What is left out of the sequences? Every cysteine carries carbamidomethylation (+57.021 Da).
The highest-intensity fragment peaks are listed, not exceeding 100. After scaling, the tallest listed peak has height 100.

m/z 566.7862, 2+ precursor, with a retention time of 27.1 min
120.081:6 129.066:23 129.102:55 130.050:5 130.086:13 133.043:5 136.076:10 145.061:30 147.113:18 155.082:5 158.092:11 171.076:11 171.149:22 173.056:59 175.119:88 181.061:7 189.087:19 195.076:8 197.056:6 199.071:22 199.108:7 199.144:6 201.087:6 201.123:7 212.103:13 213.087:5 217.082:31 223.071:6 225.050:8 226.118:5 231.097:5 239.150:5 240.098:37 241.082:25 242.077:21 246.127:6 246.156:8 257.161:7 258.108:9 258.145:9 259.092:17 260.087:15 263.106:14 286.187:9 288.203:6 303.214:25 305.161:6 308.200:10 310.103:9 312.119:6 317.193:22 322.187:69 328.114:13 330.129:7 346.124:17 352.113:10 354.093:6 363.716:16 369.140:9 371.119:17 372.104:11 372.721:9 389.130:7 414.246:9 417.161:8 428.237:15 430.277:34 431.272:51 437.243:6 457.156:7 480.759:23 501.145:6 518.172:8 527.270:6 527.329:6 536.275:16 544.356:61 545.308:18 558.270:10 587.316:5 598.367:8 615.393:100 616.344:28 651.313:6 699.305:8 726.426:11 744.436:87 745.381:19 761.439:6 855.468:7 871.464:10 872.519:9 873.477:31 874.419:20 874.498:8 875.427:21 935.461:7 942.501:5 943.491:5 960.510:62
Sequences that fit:
* [+43.0058]-ESEEALQKR | 99%
Mods: carbamylation on the N-terminus; Explained intensity: 58%; Backbone bonds with an ion: 8 of 8; Protein: Ribosome-binding protein 1 (RRBP1, Q9P2E9); Location: 875-883; Precursor neutral mass: 1131.558 Da; Order taken from the database: none
Peak annotations:
145.061 → a1+
158.092 → y1-NH3+
173.056 → b1+
175.119 → y1+
189.087 → int SE-CO
199.071 → int SE-H2O
201.087 → int EA
217.082 → int SE
231.097 → int EE-CO
241.082 → int EE-H2O
242.077 → b2-H2O+
257.161 → int QK
259.092 → int EE
260.087 → b2+
286.187 → y2-NH3+
303.214 → y2+
308.200 → y5++
312.119 → int EEA-H2O
328.114 → int SEE-H2O
330.129 → int EEA
346.124 → int SEE
363.716 → y6-H2O++
371.119 → b3-H2O+
372.721 → y6++
389.130 → b3+
414.246 → y3-NH3+
417.161 → int SEEA
428.237 → y7-H2O++
431.272 → y3+
437.243 → y7++
480.759 → y8++
518.172 → b4+
527.329 → y4-NH3+
544.356 → y4+
558.270 → precursor-NH3++
598.367 → y5-NH3+
615.393 → y5+
726.426 → y6-H2O+
744.436 → y6+
855.468 → y7-H2O+
873.477 → y7+
942.501 → y8-H2O+
943.491 → y8-NH3+
960.510 → y8+

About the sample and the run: In terms of species, the sample is from Homo sapiens. Conditions of this sample: clinical group: histologically normal; time: fetal; material: liver; extract: basic reversed-phase peptide fractionation; method: basic reversed-phase fractionation, LTQ Orbitrap Elite; fraction: 21. The proteins had been digested by trypsin. Fragmentation was done with HCD.